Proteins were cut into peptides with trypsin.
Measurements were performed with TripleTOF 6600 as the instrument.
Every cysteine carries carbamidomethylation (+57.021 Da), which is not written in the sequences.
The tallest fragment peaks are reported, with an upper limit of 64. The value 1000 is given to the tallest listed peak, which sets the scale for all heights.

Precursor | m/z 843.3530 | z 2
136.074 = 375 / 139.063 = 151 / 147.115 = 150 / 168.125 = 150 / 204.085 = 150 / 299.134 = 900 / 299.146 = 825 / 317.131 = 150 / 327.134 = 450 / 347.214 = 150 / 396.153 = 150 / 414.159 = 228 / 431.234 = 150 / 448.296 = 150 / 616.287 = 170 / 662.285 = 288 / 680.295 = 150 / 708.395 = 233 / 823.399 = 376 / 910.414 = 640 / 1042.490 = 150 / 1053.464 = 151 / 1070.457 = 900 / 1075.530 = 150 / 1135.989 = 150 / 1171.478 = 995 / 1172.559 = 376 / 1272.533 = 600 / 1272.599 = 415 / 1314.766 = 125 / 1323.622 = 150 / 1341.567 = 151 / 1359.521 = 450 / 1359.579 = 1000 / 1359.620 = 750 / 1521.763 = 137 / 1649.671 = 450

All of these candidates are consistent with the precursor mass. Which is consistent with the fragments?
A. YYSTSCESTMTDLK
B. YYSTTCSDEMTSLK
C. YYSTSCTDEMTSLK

B; YYSTTCSDEMTSLK.

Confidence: almost certain
Marked peaks: Y immonium (136.074) | y1 (147.115) | a2 (299.134) | b2 (327.134) | b3-H2O (396.153) | b3 (414.159) | y4-NH3 (431.234) | y12++ (680.295) | y7 (823.399) | y8 (910.414) | y9-NH3 (1053.464) | y9 (1070.457) | y10 (1171.478) | y11 (1272.533) | y12-H2O (1341.567) | y12 (1359.579)